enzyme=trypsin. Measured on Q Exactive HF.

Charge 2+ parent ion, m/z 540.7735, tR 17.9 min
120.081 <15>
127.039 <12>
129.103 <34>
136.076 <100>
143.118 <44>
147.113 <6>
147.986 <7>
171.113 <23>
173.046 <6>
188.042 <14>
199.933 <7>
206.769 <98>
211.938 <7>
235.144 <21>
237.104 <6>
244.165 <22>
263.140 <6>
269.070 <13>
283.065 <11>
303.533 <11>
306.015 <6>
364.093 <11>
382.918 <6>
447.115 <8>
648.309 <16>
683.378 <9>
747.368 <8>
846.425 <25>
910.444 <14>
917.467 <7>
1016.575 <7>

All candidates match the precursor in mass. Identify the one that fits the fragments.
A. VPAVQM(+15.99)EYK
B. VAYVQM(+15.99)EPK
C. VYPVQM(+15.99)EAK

Chosen: B (VAYVQM(+15.99)EPK). Matching the b and y ions to the spectrum gives 1 for A, 6 for B and 2 for C.

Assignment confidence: secure, 99%
Fragment annotation: 129.10 is y1-H2O; 136.08 is imm(Y); 143.12 is a2; 147.11 is y1; 171.11 is b2; 235.14 is internal YV-CO; 244.17 is y2; 263.14 is internal YV; 648.31 is y5; 747.37 is y6; 910.44 is y7; 917.47 is y8-CH4SO